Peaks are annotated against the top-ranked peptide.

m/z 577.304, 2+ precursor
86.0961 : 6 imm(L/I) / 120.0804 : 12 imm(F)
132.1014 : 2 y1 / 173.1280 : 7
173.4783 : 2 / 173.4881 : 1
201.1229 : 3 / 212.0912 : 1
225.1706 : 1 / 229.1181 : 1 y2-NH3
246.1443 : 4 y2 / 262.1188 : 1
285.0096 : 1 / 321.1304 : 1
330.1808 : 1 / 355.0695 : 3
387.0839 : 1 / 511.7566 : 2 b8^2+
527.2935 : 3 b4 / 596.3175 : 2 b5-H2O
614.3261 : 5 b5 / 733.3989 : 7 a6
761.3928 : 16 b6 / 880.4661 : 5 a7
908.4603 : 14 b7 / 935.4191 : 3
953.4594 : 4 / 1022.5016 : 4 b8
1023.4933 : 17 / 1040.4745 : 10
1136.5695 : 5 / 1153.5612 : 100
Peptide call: RLQESFFNL - 0.99
PTMs: none | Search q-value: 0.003 | Taxon: Homo sapiens | Residues whose order the peaks leave open: R1-E4

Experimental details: Sample source (organism): Homo sapiens. The sample: run type: fraction series; strain: SK-N-MC expressing HLA-A*02:01; material: cells; health: Ewing sarcoma; treatment: untreated; extract: HLA class I peptides (bb7.2 immunoprecipitation); fraction: 3. No protease was used to prepare these peptides. The mass spectrometer used for acquisition was Orbitrap Fusion.